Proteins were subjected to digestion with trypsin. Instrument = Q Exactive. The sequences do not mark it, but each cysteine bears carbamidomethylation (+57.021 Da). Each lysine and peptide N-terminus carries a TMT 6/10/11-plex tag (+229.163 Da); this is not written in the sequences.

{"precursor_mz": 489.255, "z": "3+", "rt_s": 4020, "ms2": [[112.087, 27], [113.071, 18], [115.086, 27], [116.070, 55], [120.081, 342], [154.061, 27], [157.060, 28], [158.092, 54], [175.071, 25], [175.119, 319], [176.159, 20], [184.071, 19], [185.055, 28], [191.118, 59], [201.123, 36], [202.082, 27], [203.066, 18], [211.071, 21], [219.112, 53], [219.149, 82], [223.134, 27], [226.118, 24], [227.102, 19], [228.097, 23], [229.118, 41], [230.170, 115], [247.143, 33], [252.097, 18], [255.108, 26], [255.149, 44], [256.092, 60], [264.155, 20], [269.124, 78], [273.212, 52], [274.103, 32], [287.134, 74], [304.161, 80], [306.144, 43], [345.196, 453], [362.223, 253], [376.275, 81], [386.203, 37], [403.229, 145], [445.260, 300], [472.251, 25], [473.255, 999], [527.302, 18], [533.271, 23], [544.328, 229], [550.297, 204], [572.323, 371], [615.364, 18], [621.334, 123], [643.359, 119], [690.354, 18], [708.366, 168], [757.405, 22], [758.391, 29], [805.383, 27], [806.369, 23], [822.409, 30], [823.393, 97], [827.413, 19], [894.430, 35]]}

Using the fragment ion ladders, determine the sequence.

For precursor m/z 489.255 and charge 3+: neutral mass 1464.743 Da.

y-ion ladder, read starting at the C-terminus, from H2O plus a proton (19.018):
y1 175.119: +156.101 = R
y2 304.161: +129.042 = E
y3 403.229: +99.068 = V
y4 550.297: +147.068 = F
y5 621.334: +71.037 = A
y6 708.366: +87.032 = S
y7 823.393: +115.027 = tentatively D
y8 894.430: +71.037 = A
Taking the last y ion from MH+ leaves 571.32 = an unassigned stretch

b ions in order from the N-terminus, measured from a proton (1.007):
b1 345.196: +344.189 = D with the terminal +229.16
b2 473.255: +128.059 = Q
b3 572.323: +99.068 = V
b4 643.359: +71.036 = A
b5 758.391: +115.032 = tentatively D

These steps get as far as DQVA[115.032]SAFVER, leaving the gaps open.

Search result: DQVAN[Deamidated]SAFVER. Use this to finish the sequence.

N[Deamidated] accounts for the 115.032 gap (calc. 115.027).
Whole peptide: calculated 1464.741 Da, measured 1464.743.

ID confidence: very strong
Fragment matches: 112.087 [immonium R-NH3], 120.081 [immonium F], 158.092 [y(1)-NH3], 175.071 [int(N[Deamidated]S-CO)], 175.119 [y(1)], 185.055 [int(N[Deamidated]S-H2O)], 191.118 [int(AF-CO)], 201.123 [int(VE-CO)], 203.066 [int(N[Deamidated]S)], 219.112 [int(AF)], 219.149 [int(FV-CO)], 229.118 [int(VE)], 230.170 [tag ion], 247.143 [int(FV)], 256.092 [int(AN[Deamidated]S-H2O)], 274.103 [int(AN[Deamidated]S)], 287.134 [y(2)-NH3], 304.161 [y(2)], 306.144 [int(SAF)], 345.196 [b(1)], 386.203 [y(3)-NH3], 403.229 [y(3)], 445.260 [a(2)], 473.255 [b(2)], 533.271 [y(4)-NH3], 544.328 [a(3)], 550.297 [y(4)], 572.323 [b(3)], 615.364 [a(4)], 621.334 [y(5)], 643.359 [b(4)], 690.354 [y(6)-H2O], 708.366 [y(6)], 758.391 [b(5)], 805.383 [y(7)-H2O], 806.369 [y(7)-NH3], 823.393 [y(7)], 827.413 [b(6)-H2O], 894.430 [y(8)]